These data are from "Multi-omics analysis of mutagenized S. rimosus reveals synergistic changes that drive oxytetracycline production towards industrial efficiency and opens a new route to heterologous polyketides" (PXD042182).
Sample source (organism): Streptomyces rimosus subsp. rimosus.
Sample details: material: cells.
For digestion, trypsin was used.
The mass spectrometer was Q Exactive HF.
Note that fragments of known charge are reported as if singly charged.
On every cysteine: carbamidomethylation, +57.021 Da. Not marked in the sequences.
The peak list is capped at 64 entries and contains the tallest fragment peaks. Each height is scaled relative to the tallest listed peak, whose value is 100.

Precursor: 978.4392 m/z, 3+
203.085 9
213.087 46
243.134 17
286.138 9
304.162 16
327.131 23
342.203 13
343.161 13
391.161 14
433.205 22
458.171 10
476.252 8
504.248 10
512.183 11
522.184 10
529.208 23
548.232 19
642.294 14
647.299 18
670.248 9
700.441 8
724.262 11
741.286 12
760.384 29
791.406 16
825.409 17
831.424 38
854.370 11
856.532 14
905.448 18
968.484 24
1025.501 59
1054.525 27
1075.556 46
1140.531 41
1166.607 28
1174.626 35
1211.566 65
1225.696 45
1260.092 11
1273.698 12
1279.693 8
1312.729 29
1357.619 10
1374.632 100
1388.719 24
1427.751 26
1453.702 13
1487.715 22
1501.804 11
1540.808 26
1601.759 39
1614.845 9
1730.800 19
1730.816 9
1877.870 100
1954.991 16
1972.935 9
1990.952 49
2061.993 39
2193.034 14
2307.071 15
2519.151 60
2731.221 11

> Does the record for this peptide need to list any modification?
No reportable modification.

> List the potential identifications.
* AMPDPDNMAIFENIYADGHALVDEER - high

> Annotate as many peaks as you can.
203.085 = b2; 213.087 = int. PD; 304.162 = y2; 327.131 = int. PDN; 391.161 = int. FEN; 433.205 = y3; 458.171 = int. PDNM; 504.248 = y9-H2O++; 529.208 = int. PDNMA; 548.232 = y4; 642.294 = int. PDNMAI; 647.299 = y5; 670.248 = int. PDPDNM; 724.262 = b7-NH3; 741.286 = b7; 760.384 = y6; 831.424 = y7; 968.484 = y8; 1025.501 = y9; 1140.531 = y10; 1211.566 = y11; 1260.092 = y22++; 1374.632 = y12; 1487.715 = y13; 1601.759 = y14; 1730.800 = y15; 1877.870 = y16; 1972.935 = y17-H2O; 1990.952 = y17; 2061.993 = y18; 2193.034 = y19; 2307.071 = y20; 2519.151 = y22; 2731.221 = y24

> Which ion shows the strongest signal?
The ion y16 accounts for m/z 1877.870: the last 16 residues (FENIYADGHALVDEER), charge 1+.